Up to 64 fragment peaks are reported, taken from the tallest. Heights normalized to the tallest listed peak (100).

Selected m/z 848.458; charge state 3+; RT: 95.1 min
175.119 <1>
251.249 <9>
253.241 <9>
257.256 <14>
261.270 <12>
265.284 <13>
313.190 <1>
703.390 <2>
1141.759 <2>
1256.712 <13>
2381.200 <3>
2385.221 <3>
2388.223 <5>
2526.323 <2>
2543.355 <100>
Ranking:
- [TMTpro]-QK[TMTpro]EFDPTVTDASLSGPSR (0.60)
Ions assigned:
175.119 <1> [y1]
251.249 <9> [none]
253.241 <9> [none]
257.256 <14> [none]
261.270 <12> [none]
265.284 <13> [none]
313.190 <1> [none]
703.390 <2> [none]
1141.759 <2> [none]
1256.712 <13> [b5]
2381.200 <3> [none]
2385.221 <3> [none]
2388.223 <5> [none]
2526.323 <2> [none]
2543.355 <100> [p]

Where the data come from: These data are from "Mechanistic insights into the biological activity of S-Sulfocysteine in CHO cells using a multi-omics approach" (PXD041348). The sample was sourced from Cricetulus griseus. Recorded for this sample: run type: fraction series; strain: CHO-K1 GS; material: cells; extract: tryptic peptides, high pH reversed-phase fraction; fraction: fraction 2. Peptides were produced with trypsin as the protease. The peptides were measured on timsTOF Pro.